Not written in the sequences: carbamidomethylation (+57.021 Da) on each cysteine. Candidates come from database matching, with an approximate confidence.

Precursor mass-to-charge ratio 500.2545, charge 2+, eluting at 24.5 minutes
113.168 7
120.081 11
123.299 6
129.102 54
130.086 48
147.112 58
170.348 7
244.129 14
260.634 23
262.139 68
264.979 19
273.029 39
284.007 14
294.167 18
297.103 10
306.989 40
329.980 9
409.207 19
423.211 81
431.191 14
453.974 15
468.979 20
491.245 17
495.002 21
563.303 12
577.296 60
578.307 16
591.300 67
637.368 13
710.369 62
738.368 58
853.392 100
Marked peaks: 147.112 y1 | 262.139 y2 | 409.207 y3 | 577.296 y5 | 294.167 b2 | 423.211 b3 | 260.634 b4^2 | 591.300 b5 | 738.368 b6 | 853.392 b7 | 129.102 y1-H2O | 130.086 y1-NH3 | 244.129 y2-H2O | 563.303 a5 | 710.369 a6 | 491.245 p-H2O^2 | 431.191 internal PAFD | 120.081 imm(F)
Proposed sequence: RHEPAFDK (prob. 99%)
Modifications: none | From protein: Glycine N-methyltransferase (GNMT, Q14749) | Position in protein: 103-110 | Protein's organism: Homo sapiens | Neutral mass: 998.494 Da

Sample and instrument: Source organism: Homo sapiens. Enzyme: trypsin. The experiment used HCD for fragmentation.